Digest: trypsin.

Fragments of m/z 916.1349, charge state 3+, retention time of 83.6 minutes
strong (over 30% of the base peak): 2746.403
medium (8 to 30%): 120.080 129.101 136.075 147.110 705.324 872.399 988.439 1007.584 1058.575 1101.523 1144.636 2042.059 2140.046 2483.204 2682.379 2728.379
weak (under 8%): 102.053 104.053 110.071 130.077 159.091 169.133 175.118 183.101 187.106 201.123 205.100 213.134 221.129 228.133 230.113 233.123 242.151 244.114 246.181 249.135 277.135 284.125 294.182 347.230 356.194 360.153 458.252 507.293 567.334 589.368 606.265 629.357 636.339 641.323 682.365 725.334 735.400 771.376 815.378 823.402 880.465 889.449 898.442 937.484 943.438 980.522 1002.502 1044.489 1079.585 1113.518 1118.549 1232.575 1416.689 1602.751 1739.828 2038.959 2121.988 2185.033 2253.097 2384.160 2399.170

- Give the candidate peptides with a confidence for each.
    KGSM[Oxidation]ADVPADLMEQIHGLETLFTVK [0.99]

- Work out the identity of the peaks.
  104.053 [imm(M)], 110.071 [imm(H)], 120.080 [imm(F)], 129.101 [y1-H2O], 246.181 [y2], 284.125 [internal PAD], 347.230 [y3], 356.194 [b4-CH4SO], 589.368 [y5-H2O], 606.265 [b6], 629.357 [y11 2+], 641.323 [b7-CH4SO], 705.324 [b7], 937.484 [y16 2+], 988.439 [b10], 1007.584 [y9], 1101.523 [b11], 1118.549 [b21-NH3 2+], 1144.636 [y10], 1232.575 [b12], 1602.751 [b15], 1739.828 [b16], 2038.959 [b19], 2042.059 [y18], 2121.988 [b20-H2O], 2253.097 [b21], 2483.204 [b23-H2O]

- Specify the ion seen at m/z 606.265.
  m/z 606.265, ion b6, the first 6 residues (KGSMAD), charge 1+.

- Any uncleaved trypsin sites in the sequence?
  1: after K1.